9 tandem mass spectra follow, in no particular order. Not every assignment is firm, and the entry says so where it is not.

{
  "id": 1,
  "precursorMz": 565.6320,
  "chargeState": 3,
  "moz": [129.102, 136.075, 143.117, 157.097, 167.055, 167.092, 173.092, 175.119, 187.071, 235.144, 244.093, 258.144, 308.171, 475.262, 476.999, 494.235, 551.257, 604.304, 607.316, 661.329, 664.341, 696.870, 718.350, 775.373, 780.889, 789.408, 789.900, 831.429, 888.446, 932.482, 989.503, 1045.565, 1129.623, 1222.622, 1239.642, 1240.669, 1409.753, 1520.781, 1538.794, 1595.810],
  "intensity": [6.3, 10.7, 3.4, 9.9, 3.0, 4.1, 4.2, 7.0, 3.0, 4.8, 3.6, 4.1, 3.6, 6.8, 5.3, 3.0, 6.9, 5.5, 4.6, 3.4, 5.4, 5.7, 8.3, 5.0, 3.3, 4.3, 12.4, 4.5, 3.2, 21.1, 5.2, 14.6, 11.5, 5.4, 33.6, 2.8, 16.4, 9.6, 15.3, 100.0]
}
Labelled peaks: y1 +R at 175.119, y4 +NSV at 475.262, y5 +E at 604.304, y6 +N at 718.350, y7 +L at 831.429, y8 +T at 932.482, y9 +L at 1045.565, y10 +H(cam) at 1239.642, y12 +GI at 1409.753, y13 +E at 1538.794, y14 +G at 1595.810, b2 +VG at 157.097, b14 at 1520.781, y10-NH3 at 1222.622, y12-NH3²⁺ at 696.870, y14-H2O²⁺ at 789.408, y14-NH3²⁺ at 789.900, a2 at 129.102, a3 at 258.144, int. GE at 187.071, int. NE at 244.093, int. IH(cam) at 308.171, int. EGIH(cam) at 494.235
Assignment: VGEGIH(cam)LTLNENSVR, probability 65%

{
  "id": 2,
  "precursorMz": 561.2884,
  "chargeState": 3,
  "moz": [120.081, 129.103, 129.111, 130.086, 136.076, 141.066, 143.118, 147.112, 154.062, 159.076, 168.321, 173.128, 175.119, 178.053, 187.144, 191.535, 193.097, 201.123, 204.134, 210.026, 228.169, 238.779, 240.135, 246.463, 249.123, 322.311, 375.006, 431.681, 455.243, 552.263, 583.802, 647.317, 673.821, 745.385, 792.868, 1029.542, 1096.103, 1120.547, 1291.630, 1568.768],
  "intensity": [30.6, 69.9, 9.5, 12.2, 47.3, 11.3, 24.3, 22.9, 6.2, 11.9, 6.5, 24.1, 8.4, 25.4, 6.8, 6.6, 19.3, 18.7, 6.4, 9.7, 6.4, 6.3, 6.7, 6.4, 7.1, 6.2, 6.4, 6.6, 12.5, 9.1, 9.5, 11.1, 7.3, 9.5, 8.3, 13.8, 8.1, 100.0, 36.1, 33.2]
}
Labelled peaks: y1 +K at 147.112, y6 at 745.385, y9 +NAV at 1029.542, y10²⁺ +H at 583.802, y14 at 1568.768, b2 +LS at 201.123, y1-H2O at 129.103, y1-NH3 at 130.086, a2 at 173.128
Assignment: LSSDLHNAVVAQNE(cam)K, probability 35%

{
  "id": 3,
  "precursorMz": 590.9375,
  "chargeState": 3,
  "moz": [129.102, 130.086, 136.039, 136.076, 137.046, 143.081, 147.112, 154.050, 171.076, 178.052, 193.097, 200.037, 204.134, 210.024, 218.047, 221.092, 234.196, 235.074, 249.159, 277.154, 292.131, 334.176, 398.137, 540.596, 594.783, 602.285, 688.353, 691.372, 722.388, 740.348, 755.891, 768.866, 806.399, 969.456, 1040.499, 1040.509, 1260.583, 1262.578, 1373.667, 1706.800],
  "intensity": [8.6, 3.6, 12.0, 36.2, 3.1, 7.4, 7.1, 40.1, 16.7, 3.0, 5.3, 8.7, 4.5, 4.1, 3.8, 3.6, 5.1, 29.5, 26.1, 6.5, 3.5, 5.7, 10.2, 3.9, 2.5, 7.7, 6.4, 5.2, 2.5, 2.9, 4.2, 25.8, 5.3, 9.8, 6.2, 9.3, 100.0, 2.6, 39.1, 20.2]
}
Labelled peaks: y1 +K at 147.112, y5 at 691.372, y6 +D at 806.399, y7 +Y at 969.456, y8 +A at 1040.499, y9²⁺ +Y at 602.285, y10 +G at 1260.583, y11 +I at 1373.667, y12²⁺ +Y at 768.866, b2 +SM(ox) at 235.074, b3 +Y at 398.137, y1-H2O at 129.102, y1-NH3 at 130.086, b2-CH4SO at 171.076, int. GY-CO at 193.097, int. GY at 221.092, int. YI-CO at 249.159, int. YI at 277.154, int. GYA at 292.131, int. YIG at 334.176, imm(Y) at 136.076
Assignment: SM(ox)YIGYAYDRE(cam)TTK, probability 70%

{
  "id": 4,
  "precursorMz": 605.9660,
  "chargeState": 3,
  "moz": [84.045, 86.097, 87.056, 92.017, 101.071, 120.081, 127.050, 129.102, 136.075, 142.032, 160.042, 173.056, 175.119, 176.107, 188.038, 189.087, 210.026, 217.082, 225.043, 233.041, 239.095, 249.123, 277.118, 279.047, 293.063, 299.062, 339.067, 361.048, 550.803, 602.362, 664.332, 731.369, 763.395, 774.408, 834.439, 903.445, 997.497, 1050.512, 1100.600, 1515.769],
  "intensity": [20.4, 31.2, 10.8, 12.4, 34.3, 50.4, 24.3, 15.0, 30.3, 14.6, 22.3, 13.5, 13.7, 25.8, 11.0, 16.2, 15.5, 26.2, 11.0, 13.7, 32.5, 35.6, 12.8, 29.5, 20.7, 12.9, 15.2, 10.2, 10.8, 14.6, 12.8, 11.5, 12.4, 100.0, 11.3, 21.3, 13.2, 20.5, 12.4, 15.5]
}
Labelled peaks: y1 +R at 175.119, y6 at 731.369, y9 +ALK(cam) at 1100.600, y9²⁺ at 550.803, y13 at 1515.769, b2 +GD at 173.056, imm(Q-NH3) at 84.045, imm(L/I) at 86.097, imm(N) at 87.056, imm(Q) at 101.071
Assignment: GDQSDNVALK(cam)DNDVIR, probability 30%

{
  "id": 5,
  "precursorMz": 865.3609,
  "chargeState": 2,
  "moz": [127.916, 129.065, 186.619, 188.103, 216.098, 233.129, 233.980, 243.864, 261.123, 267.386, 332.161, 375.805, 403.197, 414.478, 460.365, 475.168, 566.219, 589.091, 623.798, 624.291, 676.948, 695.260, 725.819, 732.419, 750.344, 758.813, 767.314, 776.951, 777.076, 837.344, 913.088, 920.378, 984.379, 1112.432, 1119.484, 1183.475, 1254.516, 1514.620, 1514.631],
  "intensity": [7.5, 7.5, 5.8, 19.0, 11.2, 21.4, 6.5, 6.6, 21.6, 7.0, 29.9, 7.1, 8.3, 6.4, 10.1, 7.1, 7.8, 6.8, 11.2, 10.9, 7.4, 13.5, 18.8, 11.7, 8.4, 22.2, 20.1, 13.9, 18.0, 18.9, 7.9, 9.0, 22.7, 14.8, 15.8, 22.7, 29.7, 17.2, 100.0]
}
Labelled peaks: y4 at 566.219, y5 +E at 695.260, y7 +AA at 837.344, y8 +M(ox) at 984.379, y9 +Q at 1112.432, y10 +A at 1183.475, y11 +A at 1254.516, y13 +PY at 1514.620, b2 +NT at 216.098, y8-CH4SO at 920.378, a2 at 188.103, int. PYA at 332.161, int. PYAA at 403.197
Assignment: NTPYAAQM(ox)AAED(cam)C(cam)SK, probability 65%; NTPYAAQM(ox)AAE(cam)DC(cam)SK, probability 5%
Localization is not certain.

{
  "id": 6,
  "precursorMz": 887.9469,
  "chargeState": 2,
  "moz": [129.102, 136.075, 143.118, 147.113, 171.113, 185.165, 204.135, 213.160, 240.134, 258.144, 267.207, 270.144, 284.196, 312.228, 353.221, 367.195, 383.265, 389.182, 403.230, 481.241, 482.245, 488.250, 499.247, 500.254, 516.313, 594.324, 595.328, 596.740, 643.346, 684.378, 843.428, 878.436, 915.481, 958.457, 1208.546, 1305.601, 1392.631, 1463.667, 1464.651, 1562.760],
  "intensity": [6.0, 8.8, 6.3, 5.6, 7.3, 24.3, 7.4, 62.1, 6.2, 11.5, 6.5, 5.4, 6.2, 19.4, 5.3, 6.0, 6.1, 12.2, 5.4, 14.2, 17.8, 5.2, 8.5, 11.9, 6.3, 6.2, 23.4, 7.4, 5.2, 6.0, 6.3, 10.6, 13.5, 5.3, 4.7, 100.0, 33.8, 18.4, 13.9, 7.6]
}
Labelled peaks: none
Assignment: no peptide assigned

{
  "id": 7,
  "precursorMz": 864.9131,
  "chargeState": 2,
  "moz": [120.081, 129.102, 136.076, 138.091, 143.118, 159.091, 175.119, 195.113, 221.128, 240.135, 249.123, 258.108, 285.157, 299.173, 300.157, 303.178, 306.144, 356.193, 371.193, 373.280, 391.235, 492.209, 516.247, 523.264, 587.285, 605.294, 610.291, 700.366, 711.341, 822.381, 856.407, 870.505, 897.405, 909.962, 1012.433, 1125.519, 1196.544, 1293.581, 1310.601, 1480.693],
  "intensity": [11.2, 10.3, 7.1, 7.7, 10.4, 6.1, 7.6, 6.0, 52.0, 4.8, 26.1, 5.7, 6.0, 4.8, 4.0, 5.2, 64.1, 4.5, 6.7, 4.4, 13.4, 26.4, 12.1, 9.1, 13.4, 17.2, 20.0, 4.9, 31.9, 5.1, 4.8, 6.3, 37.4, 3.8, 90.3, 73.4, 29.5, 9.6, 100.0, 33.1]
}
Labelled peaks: y1 +R at 175.119, y2 +Q at 303.178, y4 +GY at 523.264, y5 +S at 610.291, y6 +T at 711.341, y7 +E(cam) at 897.405, y8 +D at 1012.433, y9 +L at 1125.519, y10 +A at 1196.544, y11 +N at 1310.601, y13 +GI at 1480.693, b2 +TF at 249.123, b3 +G at 306.144, y11-NH3 at 1293.581, b5-NH3 at 516.247, b6-NH3 at 587.285, b7-NH3 at 700.366, a2 at 221.128, parent-NH3²⁺ at 856.407, int. GIN at 285.157, int. INA at 299.173, int. ALD at 300.157, int. GINA at 356.193, imm(F) at 120.081, imm(Y) at 136.076
Assignment: TFGINALDE(cam)TSGYQR, probability 70%

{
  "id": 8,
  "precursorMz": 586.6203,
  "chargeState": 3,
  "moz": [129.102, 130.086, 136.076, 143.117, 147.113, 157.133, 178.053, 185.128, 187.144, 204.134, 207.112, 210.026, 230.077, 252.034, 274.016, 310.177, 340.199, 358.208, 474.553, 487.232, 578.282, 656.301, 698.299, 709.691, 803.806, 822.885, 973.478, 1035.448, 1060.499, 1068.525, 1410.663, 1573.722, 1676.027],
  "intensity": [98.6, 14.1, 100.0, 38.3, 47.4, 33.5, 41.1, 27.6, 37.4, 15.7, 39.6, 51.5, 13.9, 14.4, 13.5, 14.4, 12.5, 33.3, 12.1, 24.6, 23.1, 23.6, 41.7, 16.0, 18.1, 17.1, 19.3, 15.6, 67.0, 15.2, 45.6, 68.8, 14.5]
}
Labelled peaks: y1 +K at 147.113, y3 +PN at 358.208, y11²⁺ at 656.301, y12 +V at 1410.663, y13 +Y at 1573.722, y14²⁺ +A at 822.885, b2 +IA at 185.128, y1-H2O at 129.102, y1-NH3 at 130.086, y3-H2O at 340.199, a2 at 157.133, imm(Y) at 136.076
Assignment: IAYVDQSH(cam)SNIDPNK, probability 35%; IAYVDQSHSNID(cam)PNK, probability 25%; IAYVD(cam)QSHSNIDPNK, probability 5%
Localization is not certain.

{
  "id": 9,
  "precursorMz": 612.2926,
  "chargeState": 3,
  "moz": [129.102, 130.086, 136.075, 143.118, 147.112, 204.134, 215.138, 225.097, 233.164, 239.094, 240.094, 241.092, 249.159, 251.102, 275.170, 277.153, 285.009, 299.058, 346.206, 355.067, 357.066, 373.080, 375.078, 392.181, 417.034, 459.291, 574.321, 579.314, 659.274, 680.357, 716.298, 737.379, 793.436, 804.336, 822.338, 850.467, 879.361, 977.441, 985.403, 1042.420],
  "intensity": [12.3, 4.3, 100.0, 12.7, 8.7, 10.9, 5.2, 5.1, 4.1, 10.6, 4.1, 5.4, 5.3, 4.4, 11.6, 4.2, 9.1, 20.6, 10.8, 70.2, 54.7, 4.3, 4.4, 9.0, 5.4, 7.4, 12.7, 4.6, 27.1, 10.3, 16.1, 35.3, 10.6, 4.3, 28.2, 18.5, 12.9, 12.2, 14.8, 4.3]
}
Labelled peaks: none
Assignment: unidentified

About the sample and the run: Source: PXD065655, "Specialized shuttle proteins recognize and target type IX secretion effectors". Taxonomy: Flavobacterium johnsoniae. Protein digestion was performed with trypsin. The experiment used Q Exactive Plus as its mass spectrometer. These are deconvoluted peaks, so an ion of higher charge, the precursor included, can appear at its 1+ m/z.